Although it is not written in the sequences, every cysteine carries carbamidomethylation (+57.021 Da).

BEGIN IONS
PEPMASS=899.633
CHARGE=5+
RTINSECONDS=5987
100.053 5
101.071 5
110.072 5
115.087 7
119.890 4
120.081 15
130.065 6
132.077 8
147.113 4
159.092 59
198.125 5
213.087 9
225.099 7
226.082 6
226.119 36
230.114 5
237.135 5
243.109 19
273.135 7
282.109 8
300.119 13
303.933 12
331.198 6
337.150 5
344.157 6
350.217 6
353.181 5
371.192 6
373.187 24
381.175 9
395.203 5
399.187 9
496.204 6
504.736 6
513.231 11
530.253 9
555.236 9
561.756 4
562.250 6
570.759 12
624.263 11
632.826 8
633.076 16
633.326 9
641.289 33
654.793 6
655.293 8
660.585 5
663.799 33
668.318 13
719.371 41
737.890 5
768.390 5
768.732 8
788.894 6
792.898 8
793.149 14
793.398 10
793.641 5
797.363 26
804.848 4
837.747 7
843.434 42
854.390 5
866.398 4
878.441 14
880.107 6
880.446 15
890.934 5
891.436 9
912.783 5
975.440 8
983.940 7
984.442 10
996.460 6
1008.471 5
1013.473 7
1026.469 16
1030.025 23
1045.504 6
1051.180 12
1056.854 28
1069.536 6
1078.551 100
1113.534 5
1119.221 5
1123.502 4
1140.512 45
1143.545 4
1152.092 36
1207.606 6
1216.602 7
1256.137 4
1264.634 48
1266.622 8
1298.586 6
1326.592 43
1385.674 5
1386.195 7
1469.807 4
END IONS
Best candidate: HSGLCLETQNWPDSVNQPQFPPALLRPGEEYNHTTWFK [probable]
PTMs: only the fixed ones
Molecular formula: C203H293N55O60S
Calculated mass: 4493.1288 Da
Cleavages seen: 13 of 37
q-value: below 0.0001
Organism: Mus musculus
Measured neutral mass: 4493.129 Da
Fragment ions:
- immonium Q, 101.071
- immonium H, 110.072
- immonium F, 120.081
- y1, 147.113
- immonium W, 159.092
- internal QP-CO, 198.125
- internal PD, 213.087
- b2, 225.099
- internal QP, 226.119
- internal TQ, 230.114
- internal QN, 243.109
- internal PDS-H2O, 282.109
- internal PDS, 300.119
- internal TQN, 344.157
- internal PQF, 373.187
- b4, 395.203
- b7²⁺, 399.187
- b9-H2O²⁺, 504.736
- internal PDSVN, 513.231
- b5, 555.236
- b10-H2O²⁺, 561.756
- b10-NH3²⁺, 562.250
- b10²⁺, 570.759
- internal PDSVNQ, 641.289
- b11-H2O²⁺, 654.793
- b11-H2O²⁺ 13C, 655.293
- b11²⁺, 663.799
- b6, 668.318
- y18³⁺, 719.371
- y19³⁺, 768.390
- b7, 797.363
- b14-NH3²⁺, 804.848
- y21³⁺, 843.434
- b17²⁺, 983.940
- b17²⁺ 13C, 984.442
- b9, 1026.469
- y17²⁺, 1030.025
- y27³⁺, 1056.854
- y18-H2O²⁺, 1069.536
- y18²⁺, 1078.551
- b10, 1140.512
- y19²⁺, 1152.092
- y20-NH3²⁺, 1207.606
- y21-NH3²⁺, 1256.137
- y21²⁺, 1264.634
- b11, 1326.592

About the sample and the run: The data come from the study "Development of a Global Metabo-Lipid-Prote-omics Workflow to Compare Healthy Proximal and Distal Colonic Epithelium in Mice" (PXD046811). Sample species: Mus musculus. Sample details: genotype: wild type; health: healthy. Digested with trypsin. Instrument: Q Exactive HF-X (fragmentation by HCD).